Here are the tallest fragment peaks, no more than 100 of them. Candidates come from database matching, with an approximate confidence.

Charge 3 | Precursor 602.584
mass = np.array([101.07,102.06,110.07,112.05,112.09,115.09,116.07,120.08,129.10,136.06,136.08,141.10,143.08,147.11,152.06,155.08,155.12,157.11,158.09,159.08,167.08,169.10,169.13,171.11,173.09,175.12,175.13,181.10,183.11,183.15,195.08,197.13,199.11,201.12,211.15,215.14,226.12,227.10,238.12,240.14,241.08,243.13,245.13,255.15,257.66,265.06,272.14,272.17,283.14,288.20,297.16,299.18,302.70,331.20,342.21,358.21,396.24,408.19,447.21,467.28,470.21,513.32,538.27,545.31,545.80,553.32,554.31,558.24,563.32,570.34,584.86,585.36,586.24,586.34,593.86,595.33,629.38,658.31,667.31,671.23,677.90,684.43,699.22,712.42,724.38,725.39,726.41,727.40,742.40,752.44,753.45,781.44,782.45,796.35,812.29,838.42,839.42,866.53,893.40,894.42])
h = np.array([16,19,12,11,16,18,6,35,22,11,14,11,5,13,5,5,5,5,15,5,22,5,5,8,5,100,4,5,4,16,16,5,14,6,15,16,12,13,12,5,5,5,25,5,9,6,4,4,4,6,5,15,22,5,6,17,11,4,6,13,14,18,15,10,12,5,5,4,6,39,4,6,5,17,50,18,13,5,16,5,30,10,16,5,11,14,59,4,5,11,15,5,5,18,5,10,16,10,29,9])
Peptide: RDS[Phospho]EMLTPEEYAER
Match confidence: good, 95%
Alternatives: none
PTMs: phosphorylation on S3 | Formula: C71H113N20O31PS | Monoisotopic mass: 1804.7339 Da | Observed mass: 1804.730 Da | Residues the ladder does not order: R1-D2, S3-M5, Y11-E13
Annotation: y1+ (175.12) | y4+ (538.27) | y5+ (667.31) | y6+ (796.35) | y7+ (893.40) | y7++ (447.21) | b2+ (272.14) | b5+ (699.22) | b6+ (812.29) | y1-H2O+ (157.11) | y1-NH3+ (158.09) | b4-H3PO4+ (470.21) | b7-H3PO4++ (408.19) | a5+ (671.23) | immonium E (102.06) | immonium R-NH3 (112.09) | immonium Y (136.08)

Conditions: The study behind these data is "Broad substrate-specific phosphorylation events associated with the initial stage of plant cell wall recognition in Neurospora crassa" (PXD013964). The sample was prepared from Neurospora crassa. Conditions of this sample: strain: FGSC 2489; genotype: wild type; medium: Vogel's salts, pre-grown on 2% sucrose; treatment: glucomannodextrins; dose: 2 mM; time: 2 minute; extract: IMAC phosphopeptide enrichment. The digest was prepared with trypsin. The instrument used was Q Exactive.